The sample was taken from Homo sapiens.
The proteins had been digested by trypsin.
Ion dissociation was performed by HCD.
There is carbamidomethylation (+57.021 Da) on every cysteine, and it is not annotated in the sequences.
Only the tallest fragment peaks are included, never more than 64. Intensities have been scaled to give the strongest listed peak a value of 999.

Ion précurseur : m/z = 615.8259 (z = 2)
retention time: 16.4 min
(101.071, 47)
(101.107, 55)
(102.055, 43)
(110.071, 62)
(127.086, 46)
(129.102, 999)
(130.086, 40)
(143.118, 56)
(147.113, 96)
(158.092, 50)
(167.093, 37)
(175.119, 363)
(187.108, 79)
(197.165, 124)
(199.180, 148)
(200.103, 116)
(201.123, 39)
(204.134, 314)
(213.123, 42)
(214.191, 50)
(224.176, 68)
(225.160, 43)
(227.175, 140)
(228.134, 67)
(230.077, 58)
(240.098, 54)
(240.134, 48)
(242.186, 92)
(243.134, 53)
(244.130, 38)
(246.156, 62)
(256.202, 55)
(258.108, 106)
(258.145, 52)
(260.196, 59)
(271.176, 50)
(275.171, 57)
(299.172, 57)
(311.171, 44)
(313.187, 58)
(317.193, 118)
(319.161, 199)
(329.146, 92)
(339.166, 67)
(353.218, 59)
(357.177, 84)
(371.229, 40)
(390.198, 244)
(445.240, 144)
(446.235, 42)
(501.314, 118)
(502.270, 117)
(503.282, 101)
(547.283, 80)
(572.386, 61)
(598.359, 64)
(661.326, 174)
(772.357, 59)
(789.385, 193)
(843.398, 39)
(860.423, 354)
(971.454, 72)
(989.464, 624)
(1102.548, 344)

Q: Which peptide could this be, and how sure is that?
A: KLEAQNTEAAR
Reliability: 99%
Alternative assignments: -

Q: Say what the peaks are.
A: 101.071 Imm-Q; 101.107 a1; 102.055 Imm-E; 158.092 y1-17; 175.119 y1; 214.191 a2; 224.176 b2-18; 225.160 b2-17; 242.186 b2; 246.156 y2; 317.193 y3; 329.146 EAQ internal; 353.218 b3-18; 371.229 b3; 446.235 y4; 547.283 y5; 661.326 y6; 772.357 y7-17; 789.385 y7; 843.398 y8-17; 860.423 y8; 971.454 y9-18; 989.464 y9; 1102.548 y10

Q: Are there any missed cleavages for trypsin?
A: 1 found, after K1.

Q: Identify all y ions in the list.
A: y1, y2, y3, y4, y5, y6, y7, y8, y9 and y10.

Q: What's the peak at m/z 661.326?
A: m/z: 661.326 | Ion: y6 | Description: the last 6 residues (NTEAAR), charge 1+